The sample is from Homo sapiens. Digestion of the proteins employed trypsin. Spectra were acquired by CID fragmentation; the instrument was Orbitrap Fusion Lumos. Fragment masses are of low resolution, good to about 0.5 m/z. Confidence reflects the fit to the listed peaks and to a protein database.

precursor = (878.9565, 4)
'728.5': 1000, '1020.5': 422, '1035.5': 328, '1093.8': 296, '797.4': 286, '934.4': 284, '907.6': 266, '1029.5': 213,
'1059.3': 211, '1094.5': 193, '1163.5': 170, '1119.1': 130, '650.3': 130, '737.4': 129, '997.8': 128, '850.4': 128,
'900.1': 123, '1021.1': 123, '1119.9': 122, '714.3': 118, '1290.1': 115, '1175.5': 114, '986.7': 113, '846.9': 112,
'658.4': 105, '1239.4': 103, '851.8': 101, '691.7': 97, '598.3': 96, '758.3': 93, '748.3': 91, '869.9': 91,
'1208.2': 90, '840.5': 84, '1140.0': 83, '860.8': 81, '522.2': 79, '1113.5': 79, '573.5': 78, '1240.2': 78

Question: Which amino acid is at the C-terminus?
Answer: R, that is, arginine.

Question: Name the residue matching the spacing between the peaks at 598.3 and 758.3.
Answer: A residue mass of 160.0, that of cysteine (C) with carbamidomethylation, matches the observed gap of 160.0.

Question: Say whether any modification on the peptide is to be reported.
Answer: Yes, as follows: a TMT 6/10/11-plex tag on the N-terminus, carbamidomethylation on C5, a TMT 6/10/11-plex tag on K9 and carbamidomethylation on C11.

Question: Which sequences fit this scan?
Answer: [TMT6plex]-DGPVC[Carbamidomethyl]LQVK[TMT6plex]PC[Carbamidomethyl]TPEFYQTHFQLAYR
Certainty: 0.99
Other contenders: none

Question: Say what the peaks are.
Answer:
m/z 522.2: y4
m/z 650.3: y5
m/z 797.4: y6
m/z 934.4: y7
m/z 1035.5: y8
m/z 1163.5: y9
m/z 737.4: y11++
m/z 850.4: y13++
m/z 1029.5: y16++
m/z 1208.2: y17++
m/z 598.3: b4
m/z 758.3: b5
m/z 728.5: b9++
m/z 907.6: b12++
m/z 1020.5: b14++
m/z 1094.5: b15++
m/z 1175.5: b16++
m/z 1290.1: b18++
m/z 1113.5: b24+++
m/z 573.5: y9-H2O++

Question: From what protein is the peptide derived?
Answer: Caspase-2 (CASP2, P42575), residues 169 to 193.

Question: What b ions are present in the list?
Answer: b4, b5, b9, b12, b14, b15, b16, b18 and b24.

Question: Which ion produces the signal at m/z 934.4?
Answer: The peak at m/z 934.4 is y7: the last 7 residues (HFQLAYR), charge 1+.